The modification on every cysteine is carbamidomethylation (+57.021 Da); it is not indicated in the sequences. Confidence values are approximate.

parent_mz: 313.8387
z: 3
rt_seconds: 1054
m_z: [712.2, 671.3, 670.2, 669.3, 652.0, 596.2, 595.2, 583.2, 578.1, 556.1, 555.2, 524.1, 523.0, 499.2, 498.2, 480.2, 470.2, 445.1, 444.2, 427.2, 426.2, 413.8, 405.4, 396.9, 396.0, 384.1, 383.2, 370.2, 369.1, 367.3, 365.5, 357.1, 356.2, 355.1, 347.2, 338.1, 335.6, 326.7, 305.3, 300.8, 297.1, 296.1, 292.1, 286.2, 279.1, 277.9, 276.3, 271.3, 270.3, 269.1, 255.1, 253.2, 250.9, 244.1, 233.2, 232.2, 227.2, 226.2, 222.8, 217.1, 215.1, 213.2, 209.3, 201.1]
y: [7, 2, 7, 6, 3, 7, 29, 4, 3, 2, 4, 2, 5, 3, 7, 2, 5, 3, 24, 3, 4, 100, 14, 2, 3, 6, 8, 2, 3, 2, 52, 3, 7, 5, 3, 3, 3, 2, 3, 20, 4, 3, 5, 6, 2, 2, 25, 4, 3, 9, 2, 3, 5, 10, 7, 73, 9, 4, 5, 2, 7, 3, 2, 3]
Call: LPERPDGR (confident, 99%)
Mods: none; Molecular formula: C39H66N14O13; Error: +0.9 ppm; Organism: Bacillus subtilis; Order not shown by the fragments: none
Labelled peaks:
232.2	y2
244.1	y6+++
276.3	y7+++
300.8	y5++
347.2	y3
365.5	y6++
383.2	b7++
413.8	y7++
444.2	y4
445.1	y4 13C

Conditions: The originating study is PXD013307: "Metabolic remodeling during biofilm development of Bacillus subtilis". The sample originates from Bacillus subtilis subsp. subtilis NCIB 3610 = ATCC 6051 = DSM 10. Digested with trypsin. Fragmentation: HCD. Fragment tolerance: 0.5 m/z.